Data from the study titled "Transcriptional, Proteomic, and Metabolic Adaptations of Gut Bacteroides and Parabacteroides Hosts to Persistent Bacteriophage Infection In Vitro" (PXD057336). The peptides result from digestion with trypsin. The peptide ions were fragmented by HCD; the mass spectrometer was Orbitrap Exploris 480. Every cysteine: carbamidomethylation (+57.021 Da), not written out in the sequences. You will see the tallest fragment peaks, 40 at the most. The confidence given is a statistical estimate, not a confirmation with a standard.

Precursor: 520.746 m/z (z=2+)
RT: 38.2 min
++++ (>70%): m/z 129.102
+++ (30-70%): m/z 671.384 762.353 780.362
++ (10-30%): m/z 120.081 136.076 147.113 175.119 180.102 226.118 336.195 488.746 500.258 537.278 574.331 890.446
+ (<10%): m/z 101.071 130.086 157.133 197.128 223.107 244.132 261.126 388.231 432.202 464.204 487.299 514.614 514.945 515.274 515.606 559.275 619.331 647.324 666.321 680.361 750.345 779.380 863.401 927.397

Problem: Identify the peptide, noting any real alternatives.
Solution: IM[+15.9949]NESQFR
Posterior probability: 99%

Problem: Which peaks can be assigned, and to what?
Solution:
175.119: y1
537.278: y4
666.321: y5
780.362: y6
927.397: y7
464.204: y7(2+)
261.126: b2
762.353: y6-H2O
863.401: y7-CH4SO
432.202: y7-CH4SO(2+)
197.128: b2-CH4SO
488.746: p-CH4SO(2+)
101.071: Imm-Q
120.081: Imm-F
Probable co-eluting peptide: SRQQFDKPSVVNR (3+, m/z 520.95): y3 388.231, y4 487.299, b4 500.258, y5 574.331, b5 647.324, y6 671.384, b7 890.446